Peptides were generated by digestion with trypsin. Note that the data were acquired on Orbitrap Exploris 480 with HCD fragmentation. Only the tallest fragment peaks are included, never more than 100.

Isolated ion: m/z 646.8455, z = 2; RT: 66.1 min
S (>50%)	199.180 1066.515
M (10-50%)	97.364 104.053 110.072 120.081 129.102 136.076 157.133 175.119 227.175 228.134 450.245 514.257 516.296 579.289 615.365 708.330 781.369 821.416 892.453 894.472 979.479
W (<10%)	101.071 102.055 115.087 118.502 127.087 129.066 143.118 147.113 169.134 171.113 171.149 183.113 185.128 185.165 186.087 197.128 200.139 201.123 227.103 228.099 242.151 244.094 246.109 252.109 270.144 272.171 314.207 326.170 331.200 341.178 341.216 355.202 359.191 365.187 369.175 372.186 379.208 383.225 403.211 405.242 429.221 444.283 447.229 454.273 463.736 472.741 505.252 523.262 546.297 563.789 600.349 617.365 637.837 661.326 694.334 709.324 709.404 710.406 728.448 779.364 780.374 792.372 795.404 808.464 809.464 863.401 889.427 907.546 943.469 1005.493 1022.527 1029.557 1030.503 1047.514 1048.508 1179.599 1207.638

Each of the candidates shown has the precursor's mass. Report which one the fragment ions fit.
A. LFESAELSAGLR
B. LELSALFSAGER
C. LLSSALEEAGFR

Result: C, LLSSALEEAGFR. Number of matched b and y ions: 3 for A, 2 for B and 12 for C.

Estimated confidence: confident, 99%
Peak annotations: 175.119 is y1 +R; 379.208 is y3 +GF; 450.245 is y4 +A; 579.289 is y5 +E; 708.330 is y6 +E; 821.416 is y7 +L; 892.453 is y8 +A; 979.479 is y9 +S; 1066.515 is y10 +S; 1179.599 is y11 +L; 227.175 is b2 +LL; 314.207 is b3 +S; 1048.508 is y10-H2O; 383.225 is b4-H2O; 199.180 is a2; 637.837 is precursor-H2O^2; 101.071 is AG-CO internal; 129.066 is AG internal; 157.133 is AL-CO internal; 183.113 is LS-H2O internal; 185.128 is AL internal; 201.123 is LS internal; 228.099 is SSA-H2O internal; 246.109 is SSA internal; 359.191 is LSSA internal; 102.055 is immonium E; 120.081 is immonium F